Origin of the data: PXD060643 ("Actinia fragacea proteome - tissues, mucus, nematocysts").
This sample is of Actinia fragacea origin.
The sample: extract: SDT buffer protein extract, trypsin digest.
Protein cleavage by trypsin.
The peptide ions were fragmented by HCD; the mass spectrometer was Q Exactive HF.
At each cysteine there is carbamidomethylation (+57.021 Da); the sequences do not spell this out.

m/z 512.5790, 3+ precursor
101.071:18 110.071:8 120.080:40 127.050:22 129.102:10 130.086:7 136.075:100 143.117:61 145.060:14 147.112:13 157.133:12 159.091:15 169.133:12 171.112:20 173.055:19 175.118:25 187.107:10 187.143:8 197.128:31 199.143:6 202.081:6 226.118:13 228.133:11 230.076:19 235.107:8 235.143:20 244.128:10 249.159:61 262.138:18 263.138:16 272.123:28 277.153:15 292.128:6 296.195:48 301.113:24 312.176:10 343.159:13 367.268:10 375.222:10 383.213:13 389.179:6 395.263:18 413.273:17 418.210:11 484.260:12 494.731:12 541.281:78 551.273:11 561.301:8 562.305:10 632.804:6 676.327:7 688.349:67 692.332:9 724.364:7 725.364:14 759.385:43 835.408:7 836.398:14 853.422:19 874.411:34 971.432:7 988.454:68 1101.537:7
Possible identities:
1) GDVYINDAFGTAHR (confidence 99%)
Error: -0.8 ppm; Backbone bonds with an ion: 12 of 13; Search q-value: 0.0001; Source protein: Phosphoglycerate kinase (LOC116299999, A0A6P8IBD6); Residues: 156-169; Measured neutral mass: 1534.715 Da; Residues the ladder does not order: G1-D2
Marked peaks: 110.071 (immonium H); 120.080 (immonium F); 136.075 (immonium Y); 145.060 (a2); 173.055 (b2); 175.118 (y1); 202.081 (int(ND-CO)); 228.133 (int(IN)); 230.076 (int(ND)); 235.143 (int(VY-CO)); 244.128 (a3); 249.159 (int(YI-CO)); 262.138 (y5-H2O²⁺); 263.138 (int(VY)); 272.123 (b3); 277.153 (int(YI)); 301.113 (int(NDA)); 312.176 (y2); 343.159 (int(IND)); 383.213 (y3); 484.260 (y4); 494.731 (y9²⁺); 541.281 (y5); 551.273 (y10²⁺); 632.804 (y11²⁺); 688.349 (y6); 759.385 (y7); 874.411 (y8); 971.432 (y9-NH3); 988.454 (y9); 1101.537 (y10)